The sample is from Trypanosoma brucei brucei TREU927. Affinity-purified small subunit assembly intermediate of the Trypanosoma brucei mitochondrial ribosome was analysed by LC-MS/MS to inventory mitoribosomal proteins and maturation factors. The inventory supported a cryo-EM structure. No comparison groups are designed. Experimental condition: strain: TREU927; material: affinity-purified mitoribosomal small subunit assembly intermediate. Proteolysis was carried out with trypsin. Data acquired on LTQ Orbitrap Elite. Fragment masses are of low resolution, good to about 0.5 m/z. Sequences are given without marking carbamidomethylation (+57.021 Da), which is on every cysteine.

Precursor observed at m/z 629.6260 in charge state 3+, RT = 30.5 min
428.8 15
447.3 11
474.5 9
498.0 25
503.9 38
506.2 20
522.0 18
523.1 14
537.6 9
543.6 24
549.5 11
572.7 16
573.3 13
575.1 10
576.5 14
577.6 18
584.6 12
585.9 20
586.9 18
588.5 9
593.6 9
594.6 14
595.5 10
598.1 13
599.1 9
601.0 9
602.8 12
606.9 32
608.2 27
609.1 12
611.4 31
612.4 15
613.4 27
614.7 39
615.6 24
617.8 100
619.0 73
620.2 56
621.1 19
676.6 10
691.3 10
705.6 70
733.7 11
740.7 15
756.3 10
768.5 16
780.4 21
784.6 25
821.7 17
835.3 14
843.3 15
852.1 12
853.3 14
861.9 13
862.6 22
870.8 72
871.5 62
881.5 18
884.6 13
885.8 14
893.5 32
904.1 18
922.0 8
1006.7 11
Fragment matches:
mz,ion
498.0,b9^2
503.9,y8^2
506.2,y4
577.6,b10^2
676.6,y11^2
691.3,b12^2
768.5,y13^2
870.8,b15^2
893.5,y7
First choice: HVDPSTN(+0.98)EICNIEMVK (prob. 90%)
PTMs: deamidation on N7
Chemical formula: C78H127N21O29S2
Theoretical neutral mass: 1885.8550 Da
Error: +0.6 ppm
Share of listed intensity explained: 17%
Bonds covered: 7 of 15
Neutral mass: 1885.856 Da
Order taken from the database: H1-D3, P4-S5, T6-E8, N11-I12, E13-V15